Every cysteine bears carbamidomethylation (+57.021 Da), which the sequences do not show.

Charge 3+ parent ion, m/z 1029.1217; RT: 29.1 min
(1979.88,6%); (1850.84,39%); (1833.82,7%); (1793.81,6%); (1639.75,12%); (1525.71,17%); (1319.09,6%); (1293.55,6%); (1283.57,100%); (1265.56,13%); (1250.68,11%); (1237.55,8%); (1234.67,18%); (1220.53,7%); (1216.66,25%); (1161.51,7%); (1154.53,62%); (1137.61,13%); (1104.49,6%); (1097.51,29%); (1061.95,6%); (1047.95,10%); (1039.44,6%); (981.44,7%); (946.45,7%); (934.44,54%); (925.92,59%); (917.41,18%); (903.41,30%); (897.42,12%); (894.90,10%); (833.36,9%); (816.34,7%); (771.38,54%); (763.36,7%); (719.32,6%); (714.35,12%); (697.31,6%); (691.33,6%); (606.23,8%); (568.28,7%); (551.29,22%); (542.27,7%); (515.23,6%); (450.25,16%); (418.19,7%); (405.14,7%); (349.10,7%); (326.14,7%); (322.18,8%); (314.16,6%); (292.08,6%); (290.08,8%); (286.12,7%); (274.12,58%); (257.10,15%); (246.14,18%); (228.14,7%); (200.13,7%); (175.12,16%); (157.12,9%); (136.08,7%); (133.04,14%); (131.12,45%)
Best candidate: LCMGSGLNLCEPNNK[+114.0317]EGYYGYTGAFR
Assignment confidence: strong, 90%
Precursor error: +0.5 ppm
Explained intensity: 68%
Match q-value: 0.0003
Observed mass: 3084.343 Da
Annotated peaks: 133.04 is imm(C(cam)), 136.08 is imm(Y), 175.12 is y1, 228.14 is int LN, 274.12 is b2, 292.08 is int CM, 322.18 is y2, 349.10 is int CMG, 450.25 is y4, 551.29 is y5, 606.23 is b6, 691.33 is a7, 697.31 is int PNNK[+114.0317]E, 714.35 is y6, 719.32 is b7, 763.36 is y12++, 771.38 is y7, 816.34 is b8-NH3, 833.36 is b8, 917.41 is y8-NH3, 925.92 is y15++, 934.44 is y8, 946.45 is b9, 981.44 is y16-H2O++, 1061.95 is y17-NH3++, 1097.51 is y9, 1154.53 is y10, 1265.56 is y11-H2O, 1283.57 is y11, 1525.71 is y12, 1639.75 is y13, 1833.82 is y15-NH3, 1850.84 is y15, 1979.88 is y16

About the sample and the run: The biological source of the sample is Homo sapiens. Sample conditions: material: amniotic fluid. Digest: trypsin. MS instrument: Orbitrap Exploris 480.